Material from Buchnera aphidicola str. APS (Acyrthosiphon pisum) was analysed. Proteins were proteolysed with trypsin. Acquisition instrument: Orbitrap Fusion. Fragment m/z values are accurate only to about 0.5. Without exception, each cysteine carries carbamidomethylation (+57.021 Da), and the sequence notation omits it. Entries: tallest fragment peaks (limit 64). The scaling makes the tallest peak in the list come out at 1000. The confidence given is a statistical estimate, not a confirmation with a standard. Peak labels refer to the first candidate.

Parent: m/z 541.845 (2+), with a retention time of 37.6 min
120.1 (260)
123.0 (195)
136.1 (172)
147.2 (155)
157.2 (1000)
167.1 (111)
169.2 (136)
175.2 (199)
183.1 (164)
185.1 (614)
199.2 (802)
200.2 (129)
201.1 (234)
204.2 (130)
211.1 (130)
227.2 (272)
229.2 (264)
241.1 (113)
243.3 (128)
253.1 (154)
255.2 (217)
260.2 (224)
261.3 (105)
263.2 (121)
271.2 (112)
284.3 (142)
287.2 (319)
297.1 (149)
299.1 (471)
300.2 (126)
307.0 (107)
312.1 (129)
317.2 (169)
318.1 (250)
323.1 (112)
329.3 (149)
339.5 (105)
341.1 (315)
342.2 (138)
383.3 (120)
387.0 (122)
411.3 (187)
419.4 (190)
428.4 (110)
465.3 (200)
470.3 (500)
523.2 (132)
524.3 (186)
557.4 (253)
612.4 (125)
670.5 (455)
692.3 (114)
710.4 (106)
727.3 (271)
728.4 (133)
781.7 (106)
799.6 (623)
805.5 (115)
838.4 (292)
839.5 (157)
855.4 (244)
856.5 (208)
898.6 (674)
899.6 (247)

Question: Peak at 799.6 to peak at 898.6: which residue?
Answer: A difference of 99.0 is observed; it matches valine (V), residue mass 99.1.

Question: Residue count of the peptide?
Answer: Peptide length = 10 residues.

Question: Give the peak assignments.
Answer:
m/z 147.2: y1
m/z 157.2: a2
m/z 167.1: b2-H2O
m/z 185.1: b2
m/z 260.2: y2
m/z 284.3: b3
m/z 470.3: y4
m/z 557.4: y5
m/z 670.5: y6
m/z 692.3: b7-H2O
m/z 710.4: b7
m/z 799.6: y7
m/z 805.5: b8-H2O
m/z 898.6: y8
m/z 899.6: y8 isotope

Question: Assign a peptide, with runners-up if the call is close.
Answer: AIVELSPILK
Estimated confidence: confident
Other contenders: none in contention

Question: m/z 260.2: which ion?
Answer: m/z 260.2 is labelled y2, which refers to the last 2 residues (LK), charge 1+.